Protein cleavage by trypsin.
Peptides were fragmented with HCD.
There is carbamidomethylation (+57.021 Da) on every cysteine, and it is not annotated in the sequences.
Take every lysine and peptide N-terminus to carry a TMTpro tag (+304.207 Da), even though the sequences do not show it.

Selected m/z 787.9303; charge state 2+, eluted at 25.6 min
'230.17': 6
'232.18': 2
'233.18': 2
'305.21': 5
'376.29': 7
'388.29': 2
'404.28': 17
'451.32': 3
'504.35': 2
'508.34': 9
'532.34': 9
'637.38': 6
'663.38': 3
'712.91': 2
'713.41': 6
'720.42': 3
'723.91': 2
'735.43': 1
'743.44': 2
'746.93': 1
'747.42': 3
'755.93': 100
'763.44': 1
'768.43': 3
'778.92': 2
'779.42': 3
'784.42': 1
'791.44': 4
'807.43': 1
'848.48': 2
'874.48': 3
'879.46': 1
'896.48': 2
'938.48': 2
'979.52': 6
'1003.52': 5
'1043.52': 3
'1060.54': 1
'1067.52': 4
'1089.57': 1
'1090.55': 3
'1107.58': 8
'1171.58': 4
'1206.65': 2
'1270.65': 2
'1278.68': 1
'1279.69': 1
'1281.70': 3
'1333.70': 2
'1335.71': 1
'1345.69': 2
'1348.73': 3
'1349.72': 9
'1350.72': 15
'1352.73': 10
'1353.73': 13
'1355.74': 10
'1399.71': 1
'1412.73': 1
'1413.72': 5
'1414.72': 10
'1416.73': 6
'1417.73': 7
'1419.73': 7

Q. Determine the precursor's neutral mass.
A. The neutral mass is 1573.846 Da, from (m/z − 1.00728) × 2.

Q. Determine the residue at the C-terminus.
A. K, lysine.

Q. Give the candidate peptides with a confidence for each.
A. VQM(+15.99)QMEGK - 90%; alternatively VQMQM(+15.99)EGK - 10%

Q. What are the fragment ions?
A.
| m/z | ion |
|---|---|
| 755.93 | prec-CH4SO(2+) |
| 404.28 | b1 |
| 508.34 | y2 |
| 532.34 | b2 |
| 1107.58 | y7-CH4SO |
| 376.29 | a1 |
| 637.38 | y3 |
| 979.52 | y6-CH4SO |
| 1003.52 | b6-CH4SO |
| 305.21 | cleaved tag |
| 1171.58 | y7 |
| 1067.52 | b6 |
| 768.43 | y4 |
| 451.32 | y1 |
| 874.48 | b5-CH4SO |
| 1043.52 | y6 |
| 779.42 | prec-NH3(2+) |
| 778.92 | prec-H2O(2+) |
| 938.48 | b5 |
| 743.44 | b4-CH4SO |
| 896.48 | y5 |
| 504.35 | a2 |
| 807.43 | b4 |
| 879.46 | y5-NH3 |
| 1060.54 | b7-CH4SO |

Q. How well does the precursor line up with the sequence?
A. Computed m/z 787.9299, giving +0.5 ppm error.

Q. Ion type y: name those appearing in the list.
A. y1, y2, y3, y4, y5, y6 and y7.